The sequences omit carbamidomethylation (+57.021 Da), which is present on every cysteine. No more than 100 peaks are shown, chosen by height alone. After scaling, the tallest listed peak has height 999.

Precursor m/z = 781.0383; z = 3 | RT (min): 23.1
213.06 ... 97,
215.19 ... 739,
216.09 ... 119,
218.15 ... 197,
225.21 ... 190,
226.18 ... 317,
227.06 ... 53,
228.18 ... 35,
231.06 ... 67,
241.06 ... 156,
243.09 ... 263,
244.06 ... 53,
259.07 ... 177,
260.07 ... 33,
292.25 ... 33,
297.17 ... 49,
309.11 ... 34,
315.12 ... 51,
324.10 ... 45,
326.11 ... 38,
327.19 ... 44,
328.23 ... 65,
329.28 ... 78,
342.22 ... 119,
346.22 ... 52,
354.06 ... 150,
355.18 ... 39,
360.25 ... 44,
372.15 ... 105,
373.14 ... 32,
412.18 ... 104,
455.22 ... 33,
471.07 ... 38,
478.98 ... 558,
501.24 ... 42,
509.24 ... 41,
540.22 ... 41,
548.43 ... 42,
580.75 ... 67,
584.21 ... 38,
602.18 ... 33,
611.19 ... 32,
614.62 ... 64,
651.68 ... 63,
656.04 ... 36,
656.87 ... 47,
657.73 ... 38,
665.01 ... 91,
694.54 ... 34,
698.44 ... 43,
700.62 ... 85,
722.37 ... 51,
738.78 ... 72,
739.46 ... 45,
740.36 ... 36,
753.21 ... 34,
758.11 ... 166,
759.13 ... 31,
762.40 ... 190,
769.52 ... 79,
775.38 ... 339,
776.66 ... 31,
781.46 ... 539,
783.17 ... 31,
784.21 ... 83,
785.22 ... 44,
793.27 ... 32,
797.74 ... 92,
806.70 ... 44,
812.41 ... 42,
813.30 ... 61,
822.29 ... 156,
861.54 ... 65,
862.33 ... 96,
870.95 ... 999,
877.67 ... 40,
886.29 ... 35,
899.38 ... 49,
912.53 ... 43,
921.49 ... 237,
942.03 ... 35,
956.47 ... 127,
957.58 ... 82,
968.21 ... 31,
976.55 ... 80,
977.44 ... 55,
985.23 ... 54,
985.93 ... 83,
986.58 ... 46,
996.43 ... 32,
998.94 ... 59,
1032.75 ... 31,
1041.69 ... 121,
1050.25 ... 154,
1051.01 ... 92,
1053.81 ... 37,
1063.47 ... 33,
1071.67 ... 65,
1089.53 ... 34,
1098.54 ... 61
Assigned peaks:
218.15,y2 +AK
346.22,y3 +Q
509.24,y4 +Y
956.47,y7 +YRQ
478.98,y7^2
665.01,y10^2 +QED
758.11,y12^2 +AD
822.29,y13^2 +K
985.93,y16^2 +ETP
1050.25,y17^2 +E
700.62,y17^3
243.09,b2 +EL
372.15,b3 +E
501.24,b4 +E
602.18,b5 +T
976.55,y16-H2O^2
225.21,b2-H2O
354.06,b3-H2O
215.19,a2
355.18,b3-H2O M+1
373.14,b3 M+1
957.58,y7 M+1
Top hit: ELEETPKADQEDYRQYQAK
Estimated confidence: 99%
Bonds covered: 11 of 18 | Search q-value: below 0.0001 | Source protein: Small ribosomal subunit protein bS1 homolog (ypfD, P38494) | Residues: 343-361 | Precursor neutral mass: 2340.093 Da

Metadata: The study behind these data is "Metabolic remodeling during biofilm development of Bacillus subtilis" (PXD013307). Sample origin: Bacillus subtilis subsp. subtilis NCIB 3610 = ATCC 6051 = DSM 10. Sample conditions: strain: NCIB 3610; material: pellicle biofilm cells; time: 28 h. Proteins were subjected to digestion with trypsin. MS2 fragmentation method: HCD. The fragment scans are low resolution (about ±0.5 m/z).